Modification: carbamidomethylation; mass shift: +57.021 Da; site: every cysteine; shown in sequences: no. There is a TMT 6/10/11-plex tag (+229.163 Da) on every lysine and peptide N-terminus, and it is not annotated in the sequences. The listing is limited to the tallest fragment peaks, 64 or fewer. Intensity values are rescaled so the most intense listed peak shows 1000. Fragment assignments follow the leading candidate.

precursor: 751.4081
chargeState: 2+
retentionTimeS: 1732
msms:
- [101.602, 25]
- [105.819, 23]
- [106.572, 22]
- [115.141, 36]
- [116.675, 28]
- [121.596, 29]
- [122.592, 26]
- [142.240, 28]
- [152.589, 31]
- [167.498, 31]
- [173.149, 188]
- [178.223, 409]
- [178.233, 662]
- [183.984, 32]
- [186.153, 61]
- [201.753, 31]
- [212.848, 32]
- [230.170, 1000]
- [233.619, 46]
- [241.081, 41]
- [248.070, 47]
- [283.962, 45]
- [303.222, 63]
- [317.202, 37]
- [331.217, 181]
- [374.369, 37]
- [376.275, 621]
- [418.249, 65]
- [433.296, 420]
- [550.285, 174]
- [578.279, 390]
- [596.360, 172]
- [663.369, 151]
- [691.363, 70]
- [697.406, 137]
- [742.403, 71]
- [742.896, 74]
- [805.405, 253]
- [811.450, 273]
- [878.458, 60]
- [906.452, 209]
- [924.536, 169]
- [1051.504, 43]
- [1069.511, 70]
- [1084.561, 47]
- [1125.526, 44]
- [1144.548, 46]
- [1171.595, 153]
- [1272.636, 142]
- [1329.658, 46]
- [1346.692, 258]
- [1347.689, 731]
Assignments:
tag ion 230.170
int SC 248.070
a1 303.222
b1 331.217
y1 376.275
b2 418.249
y2 433.296
a3 550.285
b3 578.279
y3 596.360
a4 663.369
b4 691.363
y4 697.406
precursor-H2O(2+) 742.403
precursor-NH3(2+) 742.896
b5 805.405
y5 811.450
a6 878.458
b6 906.452
y6 924.536
b7-H2O 1051.504
b7 1069.511
y7 1084.561
y8 1171.595
Likeliest peptide: TSCINTYGK (0.99)
PTMs: only the fixed ones
Calculated mass: 1500.8012 Da
Precursor mass error: +0.3 ppm
Matched intensity: 61%
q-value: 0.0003
Source protein: Maestro heat-like repeat-containing protein family member 7 (Mroh7, A2RUW0)
Taxon: Rattus norvegicus
Measured neutral mass: 1500.802 Da
Residues whose order the peaks leave open: none

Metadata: Taxonomy: Rattus norvegicus. Digested with trypsin. For these measurements the instrument was Q Exactive and fragmentation was done by HCD.